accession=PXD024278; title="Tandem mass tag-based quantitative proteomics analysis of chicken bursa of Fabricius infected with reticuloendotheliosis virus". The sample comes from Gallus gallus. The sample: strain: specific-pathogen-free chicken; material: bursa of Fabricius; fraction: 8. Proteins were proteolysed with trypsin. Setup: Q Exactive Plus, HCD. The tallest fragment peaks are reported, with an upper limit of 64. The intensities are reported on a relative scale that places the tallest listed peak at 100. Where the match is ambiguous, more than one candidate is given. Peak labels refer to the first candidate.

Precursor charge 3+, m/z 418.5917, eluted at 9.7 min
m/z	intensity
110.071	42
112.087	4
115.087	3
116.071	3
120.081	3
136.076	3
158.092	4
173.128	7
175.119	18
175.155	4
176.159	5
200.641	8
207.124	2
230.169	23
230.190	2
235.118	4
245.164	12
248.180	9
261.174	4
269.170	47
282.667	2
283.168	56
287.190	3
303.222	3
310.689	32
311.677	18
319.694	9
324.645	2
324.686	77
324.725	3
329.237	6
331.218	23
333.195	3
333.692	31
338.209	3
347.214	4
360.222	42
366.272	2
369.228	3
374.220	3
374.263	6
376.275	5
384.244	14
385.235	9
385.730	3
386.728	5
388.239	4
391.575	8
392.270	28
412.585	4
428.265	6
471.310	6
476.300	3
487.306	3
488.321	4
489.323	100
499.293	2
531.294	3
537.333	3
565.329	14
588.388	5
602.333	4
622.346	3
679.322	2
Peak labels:
376.275,y1
489.323,y2
245.164,y2++
588.388,y3
331.218,b1
428.265,b2
565.329,b3
283.168,b3++
333.692,b4++
471.310,y2-H2O
324.686,b4-H2O++
374.220,b5-H2O++
303.222,a1
537.333,a3
412.585,precursor-H2O+++
207.124,internal-PH-CO
235.118,internal-PH
110.071,imm(H)
230.169,intact tag
Top candidate: (+229.16)-TPHTVP(+15.99)K(+229.16), strong
Modifications: a TMT 6/10/11-plex tag on the N-terminus, oxidation on P6 and a TMT 6/10/11-plex tag on K7; Molecular formula: C51[13C]8H98N12[15N]2O15; Precursor mass error: -1.0 ppm; Cleavages seen: 6 of 6; Organism: Gallus gallus; Precursor neutral mass: 1252.753 Da